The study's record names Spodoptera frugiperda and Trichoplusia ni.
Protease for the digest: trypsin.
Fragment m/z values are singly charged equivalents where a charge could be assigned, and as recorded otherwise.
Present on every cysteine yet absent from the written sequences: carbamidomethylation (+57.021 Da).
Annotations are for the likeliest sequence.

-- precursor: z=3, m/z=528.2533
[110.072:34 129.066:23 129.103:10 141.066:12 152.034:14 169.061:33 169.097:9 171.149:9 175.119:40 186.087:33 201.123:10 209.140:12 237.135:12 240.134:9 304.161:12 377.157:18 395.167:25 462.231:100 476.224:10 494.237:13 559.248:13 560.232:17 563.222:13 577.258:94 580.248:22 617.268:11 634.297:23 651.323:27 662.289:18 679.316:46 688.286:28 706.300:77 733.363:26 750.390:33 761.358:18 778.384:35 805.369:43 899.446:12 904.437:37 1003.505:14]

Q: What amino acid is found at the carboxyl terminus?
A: Arginine, R.

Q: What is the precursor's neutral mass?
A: (m/z − 1.00728) × 3 = 1581.738 Da.

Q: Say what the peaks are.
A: 175.119 = y1 +R, 304.161 = y2 +E, 462.231 = y4 +GT, 577.258 = y5 +N[+0.9840], 706.300 = y6 +E, 805.369 = y7 +V, 904.437 = y8 +V, 1003.505 = y9 +V, 186.087 = b2 +GQ, 580.248 = b5 +EQH, 679.316 = b6 +V, 778.384 = b7 +V, 559.248 = y5-H2O, 560.232 = y5-NH3, 688.286 = y6-H2O, 169.061 = b2-NH3, 563.222 = b5-NH3, 662.289 = b6-NH3, 761.358 = b7-NH3, 651.323 = a6, 750.390 = a7, 209.140 = int. HV-CO, 237.135 = int. HV, 377.157 = int. EQH-H2O, 395.167 = int. EQH, 494.237 = int. EQHV, 110.072 = imm(H)

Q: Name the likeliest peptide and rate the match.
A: {"GQEQHVVVEN[+0.9840]GTER": "confident"}

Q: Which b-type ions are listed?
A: b2, b5, b6 and b7.

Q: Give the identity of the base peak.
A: Identity of m/z 462.231: y4 - the last 4 residues (GTER), charge 1+.

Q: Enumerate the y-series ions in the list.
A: y1, y2, y4, y5, y6, y7, y8 and y9.

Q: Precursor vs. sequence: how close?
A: Theory gives m/z 528.2534; the error is then -0.2 ppm.